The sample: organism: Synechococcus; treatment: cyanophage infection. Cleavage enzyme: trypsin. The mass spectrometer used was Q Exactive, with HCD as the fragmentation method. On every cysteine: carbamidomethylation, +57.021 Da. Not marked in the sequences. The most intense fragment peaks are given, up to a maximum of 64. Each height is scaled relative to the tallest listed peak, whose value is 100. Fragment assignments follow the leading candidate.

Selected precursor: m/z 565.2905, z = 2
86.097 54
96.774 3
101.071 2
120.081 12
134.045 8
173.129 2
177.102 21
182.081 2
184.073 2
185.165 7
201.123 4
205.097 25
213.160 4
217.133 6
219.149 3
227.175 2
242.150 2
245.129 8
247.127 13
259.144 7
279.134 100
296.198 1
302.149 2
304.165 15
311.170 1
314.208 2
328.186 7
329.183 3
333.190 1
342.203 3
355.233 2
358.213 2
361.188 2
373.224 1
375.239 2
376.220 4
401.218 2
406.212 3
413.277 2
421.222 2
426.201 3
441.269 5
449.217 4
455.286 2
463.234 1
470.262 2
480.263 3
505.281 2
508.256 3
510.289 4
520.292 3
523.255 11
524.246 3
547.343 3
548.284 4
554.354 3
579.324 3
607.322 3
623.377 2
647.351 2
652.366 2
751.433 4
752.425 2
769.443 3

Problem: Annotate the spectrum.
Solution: {"y1 +Y": 182.081, "y2 +P": 279.134, "y3 +F": 426.201, "y4 +P": 523.255, "b2 +GF": 205.097, "b3 +V": 304.165, "b5 +FG": 508.256, "b6 +V": 607.322, "a2": 177.102, "a5": 480.263, "a6": 579.324, "int(PF-CO)": 217.133, "int(PF)": 245.129, "int(FGVP)": 401.218, "imm F": 120.081}

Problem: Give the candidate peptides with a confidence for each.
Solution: {"GFVFGVPFPY": "near certain"}